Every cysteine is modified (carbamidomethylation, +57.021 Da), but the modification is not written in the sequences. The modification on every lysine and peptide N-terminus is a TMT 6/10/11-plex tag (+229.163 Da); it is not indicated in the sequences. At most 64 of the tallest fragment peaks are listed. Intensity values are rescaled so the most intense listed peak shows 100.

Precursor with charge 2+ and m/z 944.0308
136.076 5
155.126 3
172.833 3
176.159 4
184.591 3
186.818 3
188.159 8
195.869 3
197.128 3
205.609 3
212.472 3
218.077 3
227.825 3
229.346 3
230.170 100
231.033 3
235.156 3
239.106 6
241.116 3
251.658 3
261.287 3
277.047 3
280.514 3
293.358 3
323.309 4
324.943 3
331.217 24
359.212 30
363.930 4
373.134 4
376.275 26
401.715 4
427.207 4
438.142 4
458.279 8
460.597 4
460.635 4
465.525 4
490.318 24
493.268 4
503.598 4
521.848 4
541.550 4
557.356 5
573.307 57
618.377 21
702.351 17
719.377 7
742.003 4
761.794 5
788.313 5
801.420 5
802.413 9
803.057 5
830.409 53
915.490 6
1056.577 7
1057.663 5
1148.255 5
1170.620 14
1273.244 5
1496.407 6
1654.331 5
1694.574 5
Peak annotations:
- tag ion, 230.170
- a1, 331.217
- b1, 359.212
- int DEQ, 373.134
- y1, 376.275
- b2, 458.279
- y2, 490.318
- b3, 573.307
- y3, 618.377
- b4, 702.351
- a5, 802.413
- b5, 830.409
- b7, 1056.577
- y7, 1057.663
- b8, 1170.620
Top candidate: EVDEQILNVQNK
Probability correct: 0.99
Modified residues: only the fixed ones | Theoretical neutral mass: 1886.0515 Da | Share of listed intensity explained: 66% | Backbone bonds with an ion: 10 of 11 | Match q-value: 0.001 | Observed mass: 1886.047 Da

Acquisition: Enzymatic digestion was performed using trypsin. MS2 spectra: HCD, acquired on Q Exactive.